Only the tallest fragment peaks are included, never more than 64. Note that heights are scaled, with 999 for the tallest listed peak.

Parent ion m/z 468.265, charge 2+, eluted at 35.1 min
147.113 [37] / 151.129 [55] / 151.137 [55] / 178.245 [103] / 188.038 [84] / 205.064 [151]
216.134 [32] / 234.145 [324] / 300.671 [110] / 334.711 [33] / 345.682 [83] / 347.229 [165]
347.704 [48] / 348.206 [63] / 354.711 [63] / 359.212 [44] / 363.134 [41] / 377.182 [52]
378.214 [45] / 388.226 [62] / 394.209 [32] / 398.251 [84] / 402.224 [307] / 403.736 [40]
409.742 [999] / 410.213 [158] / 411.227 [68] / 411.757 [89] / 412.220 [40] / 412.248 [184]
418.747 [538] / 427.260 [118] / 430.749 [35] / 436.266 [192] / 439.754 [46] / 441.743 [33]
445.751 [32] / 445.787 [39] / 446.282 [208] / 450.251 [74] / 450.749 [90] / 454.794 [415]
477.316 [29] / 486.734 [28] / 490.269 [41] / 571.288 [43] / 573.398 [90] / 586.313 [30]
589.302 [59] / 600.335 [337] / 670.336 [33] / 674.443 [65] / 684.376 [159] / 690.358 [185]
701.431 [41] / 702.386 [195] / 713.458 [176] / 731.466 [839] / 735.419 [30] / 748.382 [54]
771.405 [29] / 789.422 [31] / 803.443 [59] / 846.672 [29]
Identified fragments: y1 = 147.113, b2 = 205.064, y2-H2O = 216.134, y2 = 234.145, y3 = 347.229, b4 = 363.134, b5-CH4SO = 412.220, y8-H2O++ = 430.749, precursor-CH4SO++ = 436.266, y8++ = 439.754, b6-H2O = 571.288, y5 = 573.398, b6 = 589.302, y6 = 674.443, b7-H2O = 684.376, b7 = 702.386, y7-H2O = 713.458, y7 = 731.466, b8-H2O = 771.405, b8 = 789.422
Match: GM(+15.99)GTLLISK (0.65); GM(+15.99)GTLLLSK (0.35)
Mass alone cannot separate the I and L versions.

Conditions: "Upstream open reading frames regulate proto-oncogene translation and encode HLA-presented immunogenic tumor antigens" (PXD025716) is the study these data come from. Species of origin: Homo sapiens. Recorded for this sample: material: CD34-enriched hematopoietic progenitor cells from mobilized blood; clinical group: benign (no hematological malignancy); extract: HLA class I peptides (W6/32 immunoaffinity); method: nano-LC-MS/MS, Orbitrap Fusion Lumos, CID, positive. Enzyme field: none; sample not digested. For these spectra the fragmentation method was CID.